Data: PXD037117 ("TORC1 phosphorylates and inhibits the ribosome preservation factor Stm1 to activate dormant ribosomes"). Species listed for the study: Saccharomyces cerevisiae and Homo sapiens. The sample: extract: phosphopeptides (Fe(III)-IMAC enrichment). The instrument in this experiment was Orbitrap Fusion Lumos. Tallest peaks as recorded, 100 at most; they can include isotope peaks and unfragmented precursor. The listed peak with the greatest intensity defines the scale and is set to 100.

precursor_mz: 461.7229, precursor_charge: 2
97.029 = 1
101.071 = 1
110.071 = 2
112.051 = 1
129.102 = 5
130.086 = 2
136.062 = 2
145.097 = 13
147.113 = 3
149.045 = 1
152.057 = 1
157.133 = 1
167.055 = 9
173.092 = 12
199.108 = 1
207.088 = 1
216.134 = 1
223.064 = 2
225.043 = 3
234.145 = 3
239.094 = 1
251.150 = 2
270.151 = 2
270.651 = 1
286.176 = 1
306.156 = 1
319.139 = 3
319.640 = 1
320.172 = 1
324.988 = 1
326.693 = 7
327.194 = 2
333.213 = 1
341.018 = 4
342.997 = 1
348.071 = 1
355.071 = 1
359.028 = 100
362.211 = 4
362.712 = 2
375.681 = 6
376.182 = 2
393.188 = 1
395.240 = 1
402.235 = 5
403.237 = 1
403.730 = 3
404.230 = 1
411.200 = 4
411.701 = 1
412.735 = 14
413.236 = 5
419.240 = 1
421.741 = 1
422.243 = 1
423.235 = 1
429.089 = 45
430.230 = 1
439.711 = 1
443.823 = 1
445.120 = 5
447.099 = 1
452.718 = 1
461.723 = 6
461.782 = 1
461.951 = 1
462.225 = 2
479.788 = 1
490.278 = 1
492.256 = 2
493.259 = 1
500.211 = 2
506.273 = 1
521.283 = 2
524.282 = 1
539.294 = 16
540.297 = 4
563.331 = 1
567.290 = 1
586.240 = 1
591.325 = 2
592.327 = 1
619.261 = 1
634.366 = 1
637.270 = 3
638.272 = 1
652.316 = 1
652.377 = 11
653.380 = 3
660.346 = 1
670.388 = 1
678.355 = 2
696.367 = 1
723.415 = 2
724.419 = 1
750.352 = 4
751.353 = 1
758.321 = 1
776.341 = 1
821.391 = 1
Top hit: TALHS(ph)VSK (almost certain, 99%)
Modifications: phosphorylation on S5; Calculated mass: 921.4321 Da; Observed mass: 921.431 Da
Annotated peaks:
110.071,H immonium
129.102,y1-18
130.086,y1-17
145.097,a2
147.113,y1
173.092,b2
216.134,y2-18
234.145,y2
270.151,y5-98^2
270.651,y5-98^2+i
286.176,b3
319.139,y5^2
319.640,y5^2+i
326.693,y6-98^2
327.194,y6-98^2+i
333.213,y3
362.211,y7-98^2
362.712,y7-98^2+i
375.681,y6^2
376.182,y6^2+i
395.240,a4
402.235,y4-98
403.237,y4-98+i
411.200,y7^2
411.701,y7^2+i
412.735,prec-98^2
413.236,prec-98^2+i
423.235,b4
452.718,prec-18^2
461.723,prec^2
462.225,prec^2+i
492.256,b5-98
493.259,b5-98+i
500.211,y4
539.294,y5-98
540.297,y5-98+i
591.325,b6-98
592.327,b6-98+i
619.261,y5-18
637.270,y5
638.272,y5+i
652.377,y6-98
653.380,y6-98+i
678.355,b7-98
723.415,y7-98
724.419,y7-98+i
750.352,y6
751.353,y6+i
758.321,b7-18
776.341,b7
821.391,y7